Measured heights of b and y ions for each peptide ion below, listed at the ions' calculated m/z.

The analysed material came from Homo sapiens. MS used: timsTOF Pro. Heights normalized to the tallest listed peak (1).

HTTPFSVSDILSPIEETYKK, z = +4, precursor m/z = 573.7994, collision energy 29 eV
336.161=0.322 "b6^2+"
340.162=1.000 "b3"
504.274=0.626 "y8^2+"
547.790=0.598 "y9^2+"
584.283=0.759 "b5"
604.332=0.437 "y10^2+"
643.325=0.431 "b12^2+"
668.361=0.540 "y5"
671.315=0.425 "b6"
770.383=0.425 "b7"
797.404=0.460 "y6"
854.954=0.512 "y15^2+"
877.436=0.351 "b16^2+"
910.488=0.109 "y7"
972.442=0.356 "b9"
1007.541=0.414 "y8"
1094.573=0.385 "y9"
1207.657=0.362 "y10"

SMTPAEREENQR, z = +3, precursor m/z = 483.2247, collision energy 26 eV
416.207=0.533 "y6^2+"
417.220=0.248 "y3"
516.247=1.000 "y8^2+"
546.263=0.112 "y4"
564.773=0.869 "y9^2+"
615.297=0.538 "y10^2+"
675.306=0.248 "y5"
680.817=0.425 "y11^2+"

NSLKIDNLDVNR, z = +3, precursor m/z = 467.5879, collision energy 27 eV
289.162=0.599 "y2"
308.674=0.838 "y5^2+"
315.166=0.584 "b3"
388.230=0.423 "y3"
503.257=0.401 "y4"
543.799=1.000 "y9^2+"
556.345=0.268 "b5"
616.341=0.458 "y5"
671.372=0.331 "b6"
730.384=0.591 "y6"
785.415=0.275 "b7"
845.411=0.352 "y7"
958.495=0.380 "y8"
1013.526=0.345 "b9"